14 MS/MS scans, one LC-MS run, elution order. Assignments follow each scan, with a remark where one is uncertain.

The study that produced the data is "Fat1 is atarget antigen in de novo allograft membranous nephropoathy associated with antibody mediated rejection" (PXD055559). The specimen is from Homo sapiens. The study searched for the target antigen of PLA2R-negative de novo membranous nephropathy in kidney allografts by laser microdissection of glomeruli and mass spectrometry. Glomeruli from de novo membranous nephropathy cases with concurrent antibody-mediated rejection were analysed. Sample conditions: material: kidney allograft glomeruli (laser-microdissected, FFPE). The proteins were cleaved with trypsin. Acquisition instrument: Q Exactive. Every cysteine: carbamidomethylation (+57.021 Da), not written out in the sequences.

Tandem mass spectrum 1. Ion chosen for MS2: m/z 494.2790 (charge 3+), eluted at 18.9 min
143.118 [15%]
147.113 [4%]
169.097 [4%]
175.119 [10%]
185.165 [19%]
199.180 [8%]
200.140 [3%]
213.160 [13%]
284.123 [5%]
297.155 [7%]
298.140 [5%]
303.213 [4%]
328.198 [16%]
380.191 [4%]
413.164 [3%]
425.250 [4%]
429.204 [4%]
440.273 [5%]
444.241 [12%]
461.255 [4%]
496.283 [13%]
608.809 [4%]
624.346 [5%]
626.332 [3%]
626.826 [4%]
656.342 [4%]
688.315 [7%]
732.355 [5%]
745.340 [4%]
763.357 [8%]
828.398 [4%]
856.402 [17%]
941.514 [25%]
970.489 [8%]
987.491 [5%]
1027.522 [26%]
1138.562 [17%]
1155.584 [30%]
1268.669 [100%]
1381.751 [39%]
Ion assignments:
y11 1268.669
y12 1381.751
y10 1155.584
y9 1027.522
a2 185.165
y10-17 1138.562
int(QGK[+14.0157]) 328.198
b2 213.160
y1 175.119
y3 440.273
y5 656.342
y7 828.398
y2 303.213
y12(3+) 461.255
int(GK[+14.0157]) 200.140
y11-17(2+) 626.332
Sequence: VLLQGK[+14.0157]GDSEHKR 0.90
Monoisotopic mass: 1479.8158 Da; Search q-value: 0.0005; Neutral mass: 1479.815 Da

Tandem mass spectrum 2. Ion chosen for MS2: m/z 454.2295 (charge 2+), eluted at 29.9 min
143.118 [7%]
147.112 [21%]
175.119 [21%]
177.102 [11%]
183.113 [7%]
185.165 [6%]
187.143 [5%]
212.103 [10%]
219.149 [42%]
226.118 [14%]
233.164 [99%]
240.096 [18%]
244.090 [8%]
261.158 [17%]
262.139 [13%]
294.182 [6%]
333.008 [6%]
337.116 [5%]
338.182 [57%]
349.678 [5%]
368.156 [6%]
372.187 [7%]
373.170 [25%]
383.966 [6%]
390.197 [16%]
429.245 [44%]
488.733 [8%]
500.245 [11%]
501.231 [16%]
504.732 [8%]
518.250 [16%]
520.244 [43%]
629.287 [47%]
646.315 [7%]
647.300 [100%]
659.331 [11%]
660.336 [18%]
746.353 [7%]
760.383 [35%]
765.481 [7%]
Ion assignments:
y5 647.300
a2 233.164
b5-17 629.287
y6 760.383
y3-17 373.170
y1 147.112
b2 261.158
b3 390.197
b4-17 501.231
y4 518.250
y2 262.139
b4-18 500.245
int(QN[+0.9840]) 244.090
b3-18 372.187
b5 646.315
Sequence: FLEQQN[+0.9840]K 0.99
Monoisotopic mass: 906.4447 Da; Neutral mass: 906.444 Da

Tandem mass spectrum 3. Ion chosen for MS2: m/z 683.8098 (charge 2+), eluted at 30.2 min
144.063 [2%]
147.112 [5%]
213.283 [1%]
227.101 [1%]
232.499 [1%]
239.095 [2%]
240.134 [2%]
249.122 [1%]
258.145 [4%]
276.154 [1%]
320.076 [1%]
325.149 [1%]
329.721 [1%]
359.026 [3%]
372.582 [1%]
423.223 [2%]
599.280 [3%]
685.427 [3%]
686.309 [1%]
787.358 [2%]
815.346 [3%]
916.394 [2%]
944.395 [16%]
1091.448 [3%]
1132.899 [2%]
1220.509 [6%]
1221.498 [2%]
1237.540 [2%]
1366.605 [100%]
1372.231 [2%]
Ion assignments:
precursor 1366.605
b8 944.395
b10 1220.509
y1 147.112
y2-18 258.145
b9 1091.448
b5 599.280
b7 815.346
a8 916.394
a7 787.358
y3 423.223
b6 686.309
y2 276.154
Sequence: [+26.0157]-RGETESEEFEK 0.65
Neutral mass: 1365.605 Da

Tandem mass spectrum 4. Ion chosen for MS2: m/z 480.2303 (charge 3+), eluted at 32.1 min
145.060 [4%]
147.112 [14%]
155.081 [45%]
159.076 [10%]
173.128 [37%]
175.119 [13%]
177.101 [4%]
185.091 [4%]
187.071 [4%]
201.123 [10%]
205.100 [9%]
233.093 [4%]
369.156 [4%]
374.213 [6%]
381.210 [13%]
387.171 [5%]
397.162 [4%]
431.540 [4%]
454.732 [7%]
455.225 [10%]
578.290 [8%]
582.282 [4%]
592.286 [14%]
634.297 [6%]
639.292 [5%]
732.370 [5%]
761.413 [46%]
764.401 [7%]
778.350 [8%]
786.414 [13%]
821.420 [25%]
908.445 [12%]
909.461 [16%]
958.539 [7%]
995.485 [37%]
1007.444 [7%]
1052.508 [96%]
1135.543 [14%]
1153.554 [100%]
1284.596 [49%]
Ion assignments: no ion series assigned
Sequence: unidentified
Neutral mass: 1437.669 Da

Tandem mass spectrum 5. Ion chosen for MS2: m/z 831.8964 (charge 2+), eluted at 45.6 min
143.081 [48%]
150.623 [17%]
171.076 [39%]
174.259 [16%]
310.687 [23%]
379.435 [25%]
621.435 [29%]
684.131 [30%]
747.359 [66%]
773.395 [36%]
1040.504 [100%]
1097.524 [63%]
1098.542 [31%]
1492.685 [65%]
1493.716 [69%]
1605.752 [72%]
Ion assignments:
y10 1040.504
y16 1605.752
y15 1492.685
y11 1097.524
a2 143.081
b2 171.076
y7 773.395
Sequence: GP[+15.9949]P[+15.9949]GPQGPP[+15.9949]GPP[+15.9949]GPSFR 0.30
Neutral mass: 1661.778 Da

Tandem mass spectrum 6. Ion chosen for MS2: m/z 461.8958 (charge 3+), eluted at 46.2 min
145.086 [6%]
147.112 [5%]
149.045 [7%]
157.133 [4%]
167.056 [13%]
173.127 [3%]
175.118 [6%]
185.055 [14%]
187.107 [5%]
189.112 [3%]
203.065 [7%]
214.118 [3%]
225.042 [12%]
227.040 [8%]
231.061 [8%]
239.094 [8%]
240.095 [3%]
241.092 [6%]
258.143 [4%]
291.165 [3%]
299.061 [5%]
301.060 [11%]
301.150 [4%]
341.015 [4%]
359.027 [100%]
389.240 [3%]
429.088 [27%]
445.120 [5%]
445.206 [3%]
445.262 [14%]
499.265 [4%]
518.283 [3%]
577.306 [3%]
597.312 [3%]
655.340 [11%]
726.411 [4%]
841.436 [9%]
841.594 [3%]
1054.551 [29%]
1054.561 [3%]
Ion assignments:
y9 1054.551
y5 655.340
y7 841.436
b2 231.061
a2 203.065
y1 147.112
y2-18 258.143
y8(2+) 499.265
int(GK[+27.9949]S) 301.150
y3 389.240
y4 518.283
y10(2+) 577.306
Sequence: DDVGK[+27.9949]SVHELEK 0.90
Monoisotopic mass: 1382.6678 Da; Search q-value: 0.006; Neutral mass: 1382.666 Da

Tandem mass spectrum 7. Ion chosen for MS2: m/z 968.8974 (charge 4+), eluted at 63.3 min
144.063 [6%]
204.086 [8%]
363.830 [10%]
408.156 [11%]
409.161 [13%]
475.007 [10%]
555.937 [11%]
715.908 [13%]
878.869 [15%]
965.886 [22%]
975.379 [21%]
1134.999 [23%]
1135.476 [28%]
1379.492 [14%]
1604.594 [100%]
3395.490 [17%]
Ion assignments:
y13 1604.594
b21(2+) 1134.999
y8 975.379
b15(2+) 878.869
y11 1379.492
y6(2+) 409.161
Sequence: GLSHDLLGCRPCDCDVGGALDPQCDEGTGQCHCR 0.60
Neutral mass: 3871.560 Da

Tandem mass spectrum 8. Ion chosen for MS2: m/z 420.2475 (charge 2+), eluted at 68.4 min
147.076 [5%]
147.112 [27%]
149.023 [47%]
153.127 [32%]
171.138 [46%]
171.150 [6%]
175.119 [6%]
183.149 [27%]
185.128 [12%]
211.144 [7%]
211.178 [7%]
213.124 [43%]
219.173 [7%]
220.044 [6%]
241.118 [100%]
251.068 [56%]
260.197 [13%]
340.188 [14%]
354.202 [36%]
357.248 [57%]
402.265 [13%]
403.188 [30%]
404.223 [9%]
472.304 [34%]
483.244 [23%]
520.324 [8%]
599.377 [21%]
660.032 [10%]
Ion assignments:
b2 241.118
y3 357.248
a2 213.124
b3 354.202
y1 147.112
int(PL-28) 183.149
b4 483.244
y5 599.377
int(LEP) 340.188
y2 260.197
int(PL) 211.144
Sequence: [+26.0157]-VDLEPLK 0.90
Monoisotopic mass: 838.4800 Da; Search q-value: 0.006; Neutral mass: 838.480 Da

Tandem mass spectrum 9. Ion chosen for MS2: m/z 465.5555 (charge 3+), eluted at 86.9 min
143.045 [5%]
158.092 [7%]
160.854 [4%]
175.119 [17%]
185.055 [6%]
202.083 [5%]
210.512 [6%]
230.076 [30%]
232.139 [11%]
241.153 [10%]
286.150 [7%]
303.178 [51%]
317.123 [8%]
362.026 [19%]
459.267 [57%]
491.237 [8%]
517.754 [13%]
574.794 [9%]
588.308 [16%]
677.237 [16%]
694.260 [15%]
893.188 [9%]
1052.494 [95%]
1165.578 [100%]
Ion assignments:
y11 1165.578
y10 1052.494
y5 459.267
y3 303.178
b2 230.076
y1 175.119
y6 588.308
b6-17 677.237
b6 694.260
y2 232.139
y9(2+) 491.237
y3-17 286.150
y1-17 158.092
a2 202.083
Sequence: DNLAEELEGVAGR, carrying a sodium ion in place of a proton (+21.982 Da) at an undetermined site 0.90
Neutral mass: 1393.645 Da

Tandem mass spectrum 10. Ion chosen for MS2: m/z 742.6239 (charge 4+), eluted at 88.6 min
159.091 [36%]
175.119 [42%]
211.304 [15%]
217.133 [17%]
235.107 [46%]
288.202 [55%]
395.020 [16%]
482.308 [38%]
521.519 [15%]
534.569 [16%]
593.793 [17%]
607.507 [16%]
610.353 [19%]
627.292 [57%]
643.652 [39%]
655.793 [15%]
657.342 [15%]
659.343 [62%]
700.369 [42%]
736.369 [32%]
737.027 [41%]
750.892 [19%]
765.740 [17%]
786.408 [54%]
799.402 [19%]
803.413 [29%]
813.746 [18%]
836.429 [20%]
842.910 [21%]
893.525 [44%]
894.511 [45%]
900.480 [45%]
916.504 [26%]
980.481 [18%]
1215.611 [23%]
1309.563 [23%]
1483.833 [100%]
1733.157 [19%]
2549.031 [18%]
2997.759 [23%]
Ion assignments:
b6 627.292
y2 288.202
y15(2+) 786.408
y8 893.525
y13(2+) 700.369
y1 175.119
y4 482.308
y11 1215.611
Sequence: FGGEHVPNSPFQVTALAGDQPSVQPPLR and a sodium ion in place of a proton (+21.982 Da), position not fixed by the fragments 0.40
Neutral mass: 2966.466 Da

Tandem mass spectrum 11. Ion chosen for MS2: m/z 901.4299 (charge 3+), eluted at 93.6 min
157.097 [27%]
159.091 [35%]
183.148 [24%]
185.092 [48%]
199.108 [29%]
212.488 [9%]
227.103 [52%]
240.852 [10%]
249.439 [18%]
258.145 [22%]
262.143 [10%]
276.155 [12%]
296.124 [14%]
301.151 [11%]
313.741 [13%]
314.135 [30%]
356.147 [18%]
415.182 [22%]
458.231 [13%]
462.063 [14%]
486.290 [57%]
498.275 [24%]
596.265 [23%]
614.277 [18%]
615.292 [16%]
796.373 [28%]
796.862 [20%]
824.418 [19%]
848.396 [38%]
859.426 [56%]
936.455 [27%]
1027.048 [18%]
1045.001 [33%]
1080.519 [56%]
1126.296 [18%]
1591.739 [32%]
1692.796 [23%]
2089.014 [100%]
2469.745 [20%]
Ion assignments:
y18 2089.014
y4 486.290
y8 859.426
y19(2+) 1080.519
int(PE) 227.103
b2 185.092
Imm-W 159.091
y18(2+) 1045.001
y14 1591.739
b3 314.135
int(TP) 199.108
y14(2+) 796.373
a2 157.097
y15 1692.796
b6-18 596.265
y2-18 258.145
b4 415.182
b8 824.418
b6 614.277
b3-18 296.124
y2 276.155
int(TQA) 301.151
Sequence: SPETQAPLWTPEEINQGAMNPLEK, carrying a sodium ion in place of a proton (+21.982 Da) at an undetermined site 0.40
Neutral mass: 2701.268 Da

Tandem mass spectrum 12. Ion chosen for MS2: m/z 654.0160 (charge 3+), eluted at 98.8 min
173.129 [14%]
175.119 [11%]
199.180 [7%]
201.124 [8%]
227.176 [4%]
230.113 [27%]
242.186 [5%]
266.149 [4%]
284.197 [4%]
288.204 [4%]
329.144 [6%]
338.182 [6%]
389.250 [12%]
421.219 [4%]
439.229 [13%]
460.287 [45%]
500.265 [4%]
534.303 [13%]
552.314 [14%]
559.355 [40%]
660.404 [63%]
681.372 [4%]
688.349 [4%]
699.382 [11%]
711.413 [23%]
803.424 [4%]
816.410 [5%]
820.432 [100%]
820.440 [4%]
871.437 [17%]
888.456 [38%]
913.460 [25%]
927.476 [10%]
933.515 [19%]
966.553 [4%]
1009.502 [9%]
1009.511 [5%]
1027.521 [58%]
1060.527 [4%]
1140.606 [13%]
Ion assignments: no ion series assigned
Sequence: unidentified
Neutral mass: 1959.026 Da

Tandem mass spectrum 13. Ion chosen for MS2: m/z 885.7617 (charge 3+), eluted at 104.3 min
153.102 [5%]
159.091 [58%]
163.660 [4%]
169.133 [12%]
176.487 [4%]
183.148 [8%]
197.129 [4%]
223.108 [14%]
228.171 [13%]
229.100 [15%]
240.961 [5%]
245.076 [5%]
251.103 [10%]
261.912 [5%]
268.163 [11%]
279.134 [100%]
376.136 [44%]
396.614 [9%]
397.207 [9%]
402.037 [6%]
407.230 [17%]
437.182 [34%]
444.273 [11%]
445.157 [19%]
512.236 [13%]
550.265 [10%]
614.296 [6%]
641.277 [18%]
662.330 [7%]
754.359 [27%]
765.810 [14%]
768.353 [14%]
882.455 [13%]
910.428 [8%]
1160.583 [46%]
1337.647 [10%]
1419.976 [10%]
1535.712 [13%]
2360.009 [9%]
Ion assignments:
y2 279.134
Imm-W 159.091
y10 1160.583
int(PMM[+15.9949]) 376.136
b3 437.182
int(AEDE) 445.157
int(PVAEDE) 641.277
y3 407.230
int(PM) 229.100
y13(2+) 768.353
a2 223.108
y13 1535.712
int(PVAED) 512.236
int(PV-28) 169.133
int(PVA) 268.163
b4 550.265
b2 251.103
int(PVAE) 397.207
b8 910.428
int(ED) 245.076
int(PV) 197.129
Sequence: SYWLSTTAPLPMM[+15.9949]PVAEDEIKPY 0.40; alternatively SYWLSTTAPLPM[+15.9949]MPVAEDEIKPY 0.25; alternatively SYWLSTTAPLP[+15.9949]MMPVAEDEIKPY 0.20
Localization is not certain.
Neutral mass: 2654.263 Da

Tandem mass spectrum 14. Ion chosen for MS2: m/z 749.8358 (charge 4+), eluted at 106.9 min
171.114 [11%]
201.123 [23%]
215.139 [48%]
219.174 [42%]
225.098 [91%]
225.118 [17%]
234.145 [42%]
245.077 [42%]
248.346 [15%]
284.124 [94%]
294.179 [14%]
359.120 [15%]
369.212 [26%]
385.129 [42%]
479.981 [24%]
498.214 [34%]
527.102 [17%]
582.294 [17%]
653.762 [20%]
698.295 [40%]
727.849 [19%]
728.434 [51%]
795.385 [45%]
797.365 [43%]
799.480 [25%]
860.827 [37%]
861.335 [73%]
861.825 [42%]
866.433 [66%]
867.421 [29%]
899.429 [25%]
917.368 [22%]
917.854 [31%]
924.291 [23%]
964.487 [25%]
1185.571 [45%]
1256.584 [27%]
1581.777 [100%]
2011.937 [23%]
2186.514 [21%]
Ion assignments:
int(PAD) 284.124
b2 225.098
b15(2+) M+1 861.335
y8 866.433
y7 795.385
b7 797.365
b3 385.129
y2 234.145
b6 698.295
b15(2+) 860.827
b4 498.214
int(PSLA) 369.212
b16(2+) 917.368
b11(2+) 653.762
y11(2+) 582.294
int(NDE) 359.120
Sequence: SHCIAEVENDEMPADLPSLAADFVESK with a sodium ion in place of a proton (+21.982 Da); the site is not settled 0.40
Neutral mass: 2995.314 Da